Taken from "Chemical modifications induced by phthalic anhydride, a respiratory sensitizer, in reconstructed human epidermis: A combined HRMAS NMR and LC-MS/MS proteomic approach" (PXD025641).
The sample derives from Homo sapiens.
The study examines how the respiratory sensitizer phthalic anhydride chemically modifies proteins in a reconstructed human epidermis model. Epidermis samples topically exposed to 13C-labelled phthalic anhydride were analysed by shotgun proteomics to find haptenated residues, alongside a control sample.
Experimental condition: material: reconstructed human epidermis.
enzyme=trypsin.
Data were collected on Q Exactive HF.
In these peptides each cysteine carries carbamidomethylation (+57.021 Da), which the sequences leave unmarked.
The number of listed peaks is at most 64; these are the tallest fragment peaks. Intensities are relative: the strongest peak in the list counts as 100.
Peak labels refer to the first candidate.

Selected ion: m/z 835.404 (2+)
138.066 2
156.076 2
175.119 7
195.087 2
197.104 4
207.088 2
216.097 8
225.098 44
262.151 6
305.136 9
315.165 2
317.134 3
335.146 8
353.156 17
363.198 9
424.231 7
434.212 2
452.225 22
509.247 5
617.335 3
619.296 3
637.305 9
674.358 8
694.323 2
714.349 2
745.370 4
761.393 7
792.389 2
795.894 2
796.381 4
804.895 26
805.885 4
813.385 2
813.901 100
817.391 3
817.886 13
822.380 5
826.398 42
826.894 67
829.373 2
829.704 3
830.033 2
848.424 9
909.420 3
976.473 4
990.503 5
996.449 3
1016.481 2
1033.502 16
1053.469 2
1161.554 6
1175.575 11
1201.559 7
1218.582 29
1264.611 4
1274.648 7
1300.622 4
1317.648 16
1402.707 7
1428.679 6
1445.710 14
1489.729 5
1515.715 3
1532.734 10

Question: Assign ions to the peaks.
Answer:
- 175.119: y1
- 262.151: y2
- 363.198: y3
- 617.335: y5
- 674.358: y6
- 761.393: y7
- 848.424: y8
- 976.473: y9
- 1033.502: y10
- 1161.554: y11
- 1218.582: y12
- 1317.648: y13
- 1445.710: y14
- 1532.734: y15
- 225.098: b2
- 353.156: b3
- 452.225: b4
- 509.247: b5
- 637.305: b6
- 694.323: b7
- 822.380: b8
- 909.420: b9
- 996.449: b10
- 1053.469: b11
- 1016.481: y10-NH3
- 1201.559: y12-NH3
- 1300.622: y13-NH3
- 1428.679: y14-NH3
- 714.349: y14-H2O++
- 1515.715: y15-NH3
- 207.088: b2-H2O
- 335.146: b3-H2O
- 434.212: b4-H2O
- 619.296: b6-H2O
- 197.104: a2
- 424.231: a4
- 826.398: prec-H2O++
- 826.894: prec-NH3++
- 216.097: int(SQ)
- 315.165: int(SQV)

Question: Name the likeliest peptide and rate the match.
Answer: {"HSQVGQGQSSGPR(+0.98)TSR": "fairly confident"}

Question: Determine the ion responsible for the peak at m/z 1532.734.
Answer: That peak, m/z 1532.734, is y15: the last 15 residues (SQVGQGQSSGPRTSR), charge 1+.

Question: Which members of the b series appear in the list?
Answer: b2, b3, b4, b5, b6, b7, b8, b9, b10 and b11.

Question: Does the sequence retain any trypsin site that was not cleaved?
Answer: No missed sites.